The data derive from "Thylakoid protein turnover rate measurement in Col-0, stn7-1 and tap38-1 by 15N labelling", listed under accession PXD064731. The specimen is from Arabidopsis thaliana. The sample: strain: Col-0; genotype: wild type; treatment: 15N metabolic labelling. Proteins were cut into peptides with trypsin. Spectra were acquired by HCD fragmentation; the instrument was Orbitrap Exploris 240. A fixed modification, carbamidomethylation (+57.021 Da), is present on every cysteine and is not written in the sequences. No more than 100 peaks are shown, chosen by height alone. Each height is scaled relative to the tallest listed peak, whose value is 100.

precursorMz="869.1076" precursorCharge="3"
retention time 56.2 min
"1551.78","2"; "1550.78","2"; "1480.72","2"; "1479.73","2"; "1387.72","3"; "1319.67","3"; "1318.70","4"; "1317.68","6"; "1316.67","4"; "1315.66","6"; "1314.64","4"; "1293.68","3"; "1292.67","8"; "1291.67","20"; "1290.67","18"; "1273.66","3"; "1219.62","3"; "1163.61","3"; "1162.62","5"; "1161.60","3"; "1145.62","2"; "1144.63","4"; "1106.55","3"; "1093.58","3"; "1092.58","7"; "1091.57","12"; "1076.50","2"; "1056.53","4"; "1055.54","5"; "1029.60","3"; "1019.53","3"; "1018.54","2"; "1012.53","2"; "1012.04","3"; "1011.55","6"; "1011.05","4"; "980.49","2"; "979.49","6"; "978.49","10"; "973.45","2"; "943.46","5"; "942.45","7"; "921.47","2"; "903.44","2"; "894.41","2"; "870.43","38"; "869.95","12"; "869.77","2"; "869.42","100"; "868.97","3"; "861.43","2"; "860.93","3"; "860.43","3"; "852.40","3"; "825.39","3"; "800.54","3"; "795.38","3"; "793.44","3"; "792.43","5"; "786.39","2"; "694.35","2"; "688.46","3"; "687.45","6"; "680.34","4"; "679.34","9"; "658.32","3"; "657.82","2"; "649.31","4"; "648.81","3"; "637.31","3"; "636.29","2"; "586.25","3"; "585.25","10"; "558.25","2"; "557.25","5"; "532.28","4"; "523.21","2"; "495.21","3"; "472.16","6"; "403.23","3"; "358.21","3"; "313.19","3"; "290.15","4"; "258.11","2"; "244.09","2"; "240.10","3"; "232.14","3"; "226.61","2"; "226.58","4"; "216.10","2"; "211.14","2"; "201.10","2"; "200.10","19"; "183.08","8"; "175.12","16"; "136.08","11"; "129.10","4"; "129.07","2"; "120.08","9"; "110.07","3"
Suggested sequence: SCSHIPLFIYNEDNDIGTIIKR (very strong, 99%)
Calculated monoisotopic mass: 2604.3006 Da; Share of listed intensity explained: 24%; Backbone bonds with an ion: 12 of 21; Observed mass: 2604.301 Da; Residues the ladder does not order: S1-H4, P6-L7, N14-D15, G17-K21
Labelled peaks: imm(H) 110.07; imm(F) 120.08; imm(Y) 136.08; y1 175.12; int(PLF) 358.21; b4 472.16; a5 557.25; a5 13C 558.25; b5 585.25; b5 13C 586.25; b11-H2O^2 657.82; b11-NH3^2 658.32; y6 687.45; y6 13C 688.46; y12^2 694.35; b7 795.38; y7 800.54; b15-H2O^2 894.41; b8 942.45; b8 13C 943.46; y17^2 1011.05; y17^2 13C 1011.55; y9 1029.60; b9 1055.54; y10 1144.63; y11 1273.66; b11-H2O 1314.64; y12 1387.72; y13 1550.78; y13 13C 1551.78